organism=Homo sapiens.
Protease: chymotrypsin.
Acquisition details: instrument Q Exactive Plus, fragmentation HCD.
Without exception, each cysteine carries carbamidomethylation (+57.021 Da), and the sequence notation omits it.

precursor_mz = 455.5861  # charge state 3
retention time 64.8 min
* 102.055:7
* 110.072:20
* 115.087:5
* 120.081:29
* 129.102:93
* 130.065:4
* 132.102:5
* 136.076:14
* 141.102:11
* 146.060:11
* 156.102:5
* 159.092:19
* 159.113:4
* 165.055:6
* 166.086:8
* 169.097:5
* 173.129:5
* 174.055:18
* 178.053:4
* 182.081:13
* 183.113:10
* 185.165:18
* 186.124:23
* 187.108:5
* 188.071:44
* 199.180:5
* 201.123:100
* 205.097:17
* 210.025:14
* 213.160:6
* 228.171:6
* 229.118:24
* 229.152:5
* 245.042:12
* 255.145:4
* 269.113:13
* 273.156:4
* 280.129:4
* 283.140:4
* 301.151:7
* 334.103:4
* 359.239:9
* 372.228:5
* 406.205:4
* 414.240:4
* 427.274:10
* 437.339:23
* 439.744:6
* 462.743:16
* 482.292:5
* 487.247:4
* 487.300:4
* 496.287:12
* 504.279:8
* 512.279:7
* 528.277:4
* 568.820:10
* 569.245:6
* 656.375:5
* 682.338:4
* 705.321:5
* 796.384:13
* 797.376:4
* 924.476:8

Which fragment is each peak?
y1 +Y at 182.081, y2 +S at 269.113, y6 at 682.338, y7 +N at 796.384, y8 +K at 924.476, y8(2+) at 462.743, y9(2+) +V at 512.279, y10(2+) +L at 568.820, b2 +DL at 229.118, a2 at 201.123, int(GKS-H2O) at 255.145, int(GKS) at 273.156, int(N(+0.98)GK) at 301.151, imm(Y) at 136.076

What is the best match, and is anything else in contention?
DLLVKNLN(+0.98)GKSY (good, 90%)

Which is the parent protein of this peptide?
Calcyclin-binding protein (CACYBP, Q9HB71), residues 114 to 125.

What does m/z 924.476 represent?
m/z 924.476 corresponds to y8, i.e. the last 8 residues (KNLNGKSY), charge 1+.

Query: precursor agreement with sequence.
The deviation from the calculated m/z of 455.5855 is +1.3 ppm.

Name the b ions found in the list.
b2.